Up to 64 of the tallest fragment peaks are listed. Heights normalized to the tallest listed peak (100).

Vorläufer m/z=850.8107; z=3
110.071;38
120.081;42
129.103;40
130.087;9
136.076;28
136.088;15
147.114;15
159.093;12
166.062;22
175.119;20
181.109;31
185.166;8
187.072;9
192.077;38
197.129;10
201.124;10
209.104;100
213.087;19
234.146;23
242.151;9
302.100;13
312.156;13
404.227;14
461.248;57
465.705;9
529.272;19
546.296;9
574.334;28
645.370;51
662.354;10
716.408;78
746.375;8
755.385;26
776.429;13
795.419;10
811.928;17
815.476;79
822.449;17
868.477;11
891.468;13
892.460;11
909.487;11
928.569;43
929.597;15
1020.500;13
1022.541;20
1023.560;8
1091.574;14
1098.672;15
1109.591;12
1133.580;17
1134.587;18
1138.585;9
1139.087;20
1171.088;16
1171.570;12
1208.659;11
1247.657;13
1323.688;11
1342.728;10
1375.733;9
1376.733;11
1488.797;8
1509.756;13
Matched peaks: y1 at 175.119 | b2 at 187.072 | internal PV at 197.129 | internal SL at 201.124 | internal VAA at 242.151 | internal DEG at 302.100 | y4 at 404.227 | y5 at 461.248 | b5 at 529.272 | b11-H2O^2+ at 546.296 | y6 at 574.334 | y7 at 645.370 | b13^2+ at 662.354 | y8 at 716.408 | b15-H2O^2+ at 746.375 | b15^2+ at 755.385 | b16^2+ at 811.928 | y9 at 815.476 | b8 at 822.449 | b17^2+ at 868.477 | b9-H2O at 891.468 | b9-NH3 at 892.460 | b9 at 909.487 | y10 at 928.569 | b11-H2O at 1091.574 | y12 at 1098.672 | b11 at 1109.591 | b12 at 1208.659 | b13 at 1323.688 | y14 at 1342.728 | b15 at 1509.756
Ranked matches: {"GESVRPPVSLSVDEGLLVAALGTAGR": "fairly confident"}
Molecular formula: C110H188N32O37
Calculated monoisotopic mass: 2549.3813 Da
Mass error: +11.3 ppm
Share of listed intensity explained: 50%
Residues whose order the peaks leave open: G1-E2, S3-R5, P6-V8, L10-S11, T23-G25

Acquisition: Peptides were generated by digestion with trypsin. MS/MS fragmentation: HCD.